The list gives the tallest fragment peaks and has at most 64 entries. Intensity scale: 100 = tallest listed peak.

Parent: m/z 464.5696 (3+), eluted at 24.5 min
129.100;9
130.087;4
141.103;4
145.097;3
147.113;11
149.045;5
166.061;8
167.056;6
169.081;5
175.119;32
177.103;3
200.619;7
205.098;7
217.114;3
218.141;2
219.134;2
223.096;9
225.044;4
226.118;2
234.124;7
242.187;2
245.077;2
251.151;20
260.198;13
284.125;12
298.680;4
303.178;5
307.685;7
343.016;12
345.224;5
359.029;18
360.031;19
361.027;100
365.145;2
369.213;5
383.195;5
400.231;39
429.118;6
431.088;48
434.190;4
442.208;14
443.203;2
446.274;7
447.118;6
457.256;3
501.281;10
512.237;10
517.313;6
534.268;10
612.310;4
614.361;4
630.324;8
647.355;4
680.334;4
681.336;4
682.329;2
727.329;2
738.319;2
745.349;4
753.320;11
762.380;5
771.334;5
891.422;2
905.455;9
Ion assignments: y1 +R at 175.119 | y2 +Q at 303.178 | y3 +P at 400.231 | y3++ at 200.619 | y4 +T at 501.281 | y5 +E at 630.324 | y6 +D at 745.349 | b2 +IH at 251.151 | b5 +PAD at 534.268 | b6 +I at 647.355 | b7 +D at 762.380 | b8 +E at 891.422 | y5-H2O at 612.310 | PAD internal at 284.125 | PADID internal at 512.237
Peptide candidates: {"IHPADIDETPQR": 0.99}
Modifications: none | Theoretical neutral mass: 1390.6841 Da | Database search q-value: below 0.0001 | Residues the ladder does not order: I1-H2, P3-D5

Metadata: Organism(s): Brucella abortus. Sample details: strain: 104-M; material: cells. The protease here was trypsin. The measurements were made on Q Exactive.